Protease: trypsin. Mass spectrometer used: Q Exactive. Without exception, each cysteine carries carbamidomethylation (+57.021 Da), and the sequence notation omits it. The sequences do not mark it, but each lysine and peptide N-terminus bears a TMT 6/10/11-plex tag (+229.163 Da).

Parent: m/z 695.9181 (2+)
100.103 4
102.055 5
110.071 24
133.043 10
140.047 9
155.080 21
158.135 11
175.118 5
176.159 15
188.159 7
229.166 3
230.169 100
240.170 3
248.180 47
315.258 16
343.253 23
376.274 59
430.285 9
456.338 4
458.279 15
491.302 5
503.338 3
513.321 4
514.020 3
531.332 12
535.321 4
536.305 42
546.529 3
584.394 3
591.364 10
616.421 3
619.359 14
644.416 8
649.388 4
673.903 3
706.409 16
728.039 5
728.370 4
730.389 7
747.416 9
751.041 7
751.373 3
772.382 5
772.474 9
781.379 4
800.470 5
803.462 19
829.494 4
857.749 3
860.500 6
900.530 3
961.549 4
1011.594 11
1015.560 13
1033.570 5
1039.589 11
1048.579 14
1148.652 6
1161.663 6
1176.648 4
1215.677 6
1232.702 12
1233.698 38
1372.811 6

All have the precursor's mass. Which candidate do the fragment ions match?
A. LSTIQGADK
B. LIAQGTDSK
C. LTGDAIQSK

Best fit: A
Ion types: b and y; matched: 15 for A, 5 for B and 6 for C.

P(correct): 0.99
Assignments: 230.169 -> intact tag; 315.258 -> a1; 343.253 -> b1; 376.274 -> y1; 430.285 -> b2; 491.302 -> y2; 503.338 -> a3; 513.321 -> b3-H2O; 531.332 -> b3; 616.421 -> a4; 619.359 -> y4; 644.416 -> b4; 730.389 -> y5-NH3; 747.416 -> y5; 772.474 -> b5; 829.494 -> b6; 860.500 -> y6; 900.530 -> b7; 961.549 -> y7; 1015.560 -> b8; 1048.579 -> y8